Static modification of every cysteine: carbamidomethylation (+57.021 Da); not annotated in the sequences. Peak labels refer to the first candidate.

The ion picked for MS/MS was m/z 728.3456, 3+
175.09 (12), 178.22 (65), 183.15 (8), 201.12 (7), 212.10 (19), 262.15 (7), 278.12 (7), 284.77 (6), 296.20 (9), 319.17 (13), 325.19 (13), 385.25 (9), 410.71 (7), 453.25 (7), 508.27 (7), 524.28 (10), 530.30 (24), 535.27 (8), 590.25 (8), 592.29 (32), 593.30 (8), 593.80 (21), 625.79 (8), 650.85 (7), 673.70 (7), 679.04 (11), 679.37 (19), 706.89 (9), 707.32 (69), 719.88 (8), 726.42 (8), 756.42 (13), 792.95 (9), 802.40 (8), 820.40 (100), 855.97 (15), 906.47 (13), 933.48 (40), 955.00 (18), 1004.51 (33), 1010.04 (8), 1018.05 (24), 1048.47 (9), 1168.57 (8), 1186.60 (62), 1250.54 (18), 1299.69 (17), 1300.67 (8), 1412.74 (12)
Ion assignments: 175.09 a2, 262.15 y2, 319.17 y3, 410.71 y7++, 592.29 y5, 625.79 b11++, 707.32 y6, 802.40 y7-H2O, 820.40 y7, 933.48 y8, 1004.51 y9, 1250.54 b11
Peptide: AMK[GG]GFGTDEQAIIDCLGSR, probability 90%
Monoisotopic mass: 2182.0147 Da | Intensity explained: 40% | Cleavages seen: 7 of 18 | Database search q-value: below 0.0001 | Protein: Annexin A11 (ANXA11, P50995) | Protein positions: 212-230 | Residues whose order the peaks leave open: A1-Q10, C15-L16, S18-R19

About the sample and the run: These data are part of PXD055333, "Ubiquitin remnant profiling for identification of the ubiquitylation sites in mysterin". Sample species: Homo sapiens. Experimental condition: strain: HEK293T; material: cells; genotype: mysterin wild type overexpression; extract: K-ε-GG ubiquitin remnant peptide enrichment. Peptides were generated by digestion with trypsin. MS2 spectra: HCD, acquired on Orbitrap Fusion Lumos.